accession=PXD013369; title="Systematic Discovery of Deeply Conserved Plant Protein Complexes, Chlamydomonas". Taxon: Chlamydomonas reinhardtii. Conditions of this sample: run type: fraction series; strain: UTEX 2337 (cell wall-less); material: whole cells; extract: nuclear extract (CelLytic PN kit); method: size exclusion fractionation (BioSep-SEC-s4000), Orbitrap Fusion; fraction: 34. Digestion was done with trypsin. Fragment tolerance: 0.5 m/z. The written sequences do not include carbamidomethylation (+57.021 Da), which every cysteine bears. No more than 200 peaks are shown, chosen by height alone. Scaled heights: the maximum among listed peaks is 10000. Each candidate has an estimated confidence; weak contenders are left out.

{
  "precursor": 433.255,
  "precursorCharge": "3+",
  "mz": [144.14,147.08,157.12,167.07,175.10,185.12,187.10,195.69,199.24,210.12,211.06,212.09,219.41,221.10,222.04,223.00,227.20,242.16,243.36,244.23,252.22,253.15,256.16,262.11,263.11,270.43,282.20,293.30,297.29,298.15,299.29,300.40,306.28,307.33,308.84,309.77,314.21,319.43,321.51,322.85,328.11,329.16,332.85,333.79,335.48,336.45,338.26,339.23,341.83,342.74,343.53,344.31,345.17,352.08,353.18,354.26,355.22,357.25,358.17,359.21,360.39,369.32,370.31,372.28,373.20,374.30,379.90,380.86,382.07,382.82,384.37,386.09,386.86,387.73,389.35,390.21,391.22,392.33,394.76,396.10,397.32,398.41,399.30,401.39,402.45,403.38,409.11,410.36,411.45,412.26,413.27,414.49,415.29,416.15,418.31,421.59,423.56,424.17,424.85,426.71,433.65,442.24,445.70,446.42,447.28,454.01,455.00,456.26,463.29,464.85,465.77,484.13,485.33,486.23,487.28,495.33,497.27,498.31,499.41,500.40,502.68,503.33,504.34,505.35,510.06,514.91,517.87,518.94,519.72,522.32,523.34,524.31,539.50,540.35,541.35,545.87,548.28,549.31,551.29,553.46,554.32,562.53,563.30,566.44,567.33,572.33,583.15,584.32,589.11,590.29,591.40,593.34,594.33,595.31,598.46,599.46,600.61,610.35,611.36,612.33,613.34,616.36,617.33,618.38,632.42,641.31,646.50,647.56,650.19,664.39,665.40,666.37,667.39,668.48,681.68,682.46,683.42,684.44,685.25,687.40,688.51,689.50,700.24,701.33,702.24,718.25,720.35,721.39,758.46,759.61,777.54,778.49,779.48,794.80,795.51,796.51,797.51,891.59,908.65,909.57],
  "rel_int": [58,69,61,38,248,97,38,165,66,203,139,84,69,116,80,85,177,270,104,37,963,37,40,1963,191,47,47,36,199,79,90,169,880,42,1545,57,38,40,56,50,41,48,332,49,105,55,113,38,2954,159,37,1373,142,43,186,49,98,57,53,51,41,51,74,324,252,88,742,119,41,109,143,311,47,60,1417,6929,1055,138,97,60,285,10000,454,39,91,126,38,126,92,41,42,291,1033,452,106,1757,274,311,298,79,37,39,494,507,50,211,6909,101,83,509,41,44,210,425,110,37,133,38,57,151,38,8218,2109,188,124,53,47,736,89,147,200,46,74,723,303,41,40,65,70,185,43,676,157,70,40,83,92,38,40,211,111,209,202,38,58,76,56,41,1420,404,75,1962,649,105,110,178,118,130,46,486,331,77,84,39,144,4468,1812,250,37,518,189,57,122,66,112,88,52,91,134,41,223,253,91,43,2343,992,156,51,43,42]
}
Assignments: b9++ 398.41 | y4 503.33 | y3 390.21 | b10++ 455.00 | b8 682.46 | b8++ 341.83 | b9 795.51 | y4 13C 504.34 | y2 262.11 | y5 616.36 | b8 13C 683.42 | y5++ 308.84 | b7 611.36 | b9-H2O++ 389.35 | y6++ 344.31 | y3 13C 391.22 | b9 13C 796.51 | y4++ 252.22 | b7++ 306.28 | y7++ 379.90 | b11++ 518.94 | b6 540.35 | b12++ 562.53 | y5 13C 617.33 | y6 687.40 | y9++ 464.85 | b8-H2O 664.39 | b7 13C 612.33 | y3-H2O 372.28 | b6 13C 541.35 | b9-NH3 778.49 | y1 175.10 | y4-H2O 485.33 | b7-H2O 593.34 | b6-NH3 523.34 | y6 13C 688.51 | b9-NH3 13C 779.48 | b6-NH3 13C 524.31
Possible identities:
#1 QGLAGLAALLQSR, probability 0.99
Chemical formula: C56H100N18O17; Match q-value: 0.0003; Neutral mass: 1296.743 Da; Residues whose order the peaks leave open: Q1-A4, G5-L6